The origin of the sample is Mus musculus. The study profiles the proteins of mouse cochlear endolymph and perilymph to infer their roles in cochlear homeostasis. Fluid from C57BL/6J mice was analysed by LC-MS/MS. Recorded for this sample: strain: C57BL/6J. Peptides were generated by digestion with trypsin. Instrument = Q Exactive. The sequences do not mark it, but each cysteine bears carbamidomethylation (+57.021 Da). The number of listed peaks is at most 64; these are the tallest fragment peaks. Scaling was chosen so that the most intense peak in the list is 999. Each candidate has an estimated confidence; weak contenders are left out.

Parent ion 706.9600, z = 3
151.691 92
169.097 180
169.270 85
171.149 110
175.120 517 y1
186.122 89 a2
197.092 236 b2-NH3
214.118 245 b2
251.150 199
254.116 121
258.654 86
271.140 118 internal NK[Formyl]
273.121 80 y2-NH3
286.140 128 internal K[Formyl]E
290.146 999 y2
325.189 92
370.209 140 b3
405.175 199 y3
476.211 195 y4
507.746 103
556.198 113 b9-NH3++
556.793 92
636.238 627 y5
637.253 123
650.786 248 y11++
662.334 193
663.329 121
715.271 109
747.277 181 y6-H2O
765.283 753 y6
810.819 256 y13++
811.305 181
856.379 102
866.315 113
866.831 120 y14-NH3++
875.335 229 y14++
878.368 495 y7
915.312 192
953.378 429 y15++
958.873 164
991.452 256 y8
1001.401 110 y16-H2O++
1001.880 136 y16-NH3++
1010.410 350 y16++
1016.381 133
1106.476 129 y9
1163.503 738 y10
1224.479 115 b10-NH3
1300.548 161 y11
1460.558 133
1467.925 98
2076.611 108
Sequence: VNK[Formyl]ECCHGDLLECADDR - very likely, 90%
Formula: C82H131N27O33S3
Monoisotopic mass: 2117.8565 Da
Error: +0.8 ppm
Explained intensity: 74%
Bond coverage: 15 of 16
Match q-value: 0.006
Protein match: Albumin (Alb, P07724)
Position in protein: 265-281
Species: Mus musculus
Measured neutral mass: 2117.858 Da